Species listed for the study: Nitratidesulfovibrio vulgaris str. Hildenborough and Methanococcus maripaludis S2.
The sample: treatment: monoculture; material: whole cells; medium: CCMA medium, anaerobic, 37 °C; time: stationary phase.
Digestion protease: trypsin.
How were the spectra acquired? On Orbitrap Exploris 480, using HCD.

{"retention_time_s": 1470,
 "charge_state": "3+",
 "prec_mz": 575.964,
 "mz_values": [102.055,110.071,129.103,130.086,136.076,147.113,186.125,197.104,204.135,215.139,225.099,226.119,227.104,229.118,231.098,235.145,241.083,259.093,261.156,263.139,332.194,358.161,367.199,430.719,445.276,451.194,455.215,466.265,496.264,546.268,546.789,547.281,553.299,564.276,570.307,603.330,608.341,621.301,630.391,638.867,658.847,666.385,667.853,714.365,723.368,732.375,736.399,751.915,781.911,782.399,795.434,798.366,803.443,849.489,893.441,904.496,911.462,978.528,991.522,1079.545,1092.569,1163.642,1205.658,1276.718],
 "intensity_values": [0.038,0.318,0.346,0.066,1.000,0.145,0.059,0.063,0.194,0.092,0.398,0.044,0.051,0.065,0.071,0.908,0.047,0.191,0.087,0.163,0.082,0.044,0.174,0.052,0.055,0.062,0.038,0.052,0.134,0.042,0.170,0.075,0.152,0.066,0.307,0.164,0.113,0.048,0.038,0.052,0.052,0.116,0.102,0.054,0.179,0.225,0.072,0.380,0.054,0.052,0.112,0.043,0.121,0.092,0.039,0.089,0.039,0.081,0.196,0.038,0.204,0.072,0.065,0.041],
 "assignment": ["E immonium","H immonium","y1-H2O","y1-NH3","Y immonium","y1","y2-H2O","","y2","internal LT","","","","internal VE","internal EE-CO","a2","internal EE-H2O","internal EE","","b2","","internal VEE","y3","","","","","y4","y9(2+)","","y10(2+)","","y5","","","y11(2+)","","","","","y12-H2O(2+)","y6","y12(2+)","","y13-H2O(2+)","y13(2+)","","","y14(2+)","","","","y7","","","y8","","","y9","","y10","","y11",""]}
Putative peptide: YVEELTSTHISVYGK
Reliability: very high
Not ruled out: none
PTMs: none | Monoisotopic mass: 1724.8621 Da | Intensity explained: 68% | Cleavages seen: 14 of 14 | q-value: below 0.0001 | Stretches of unproven order: none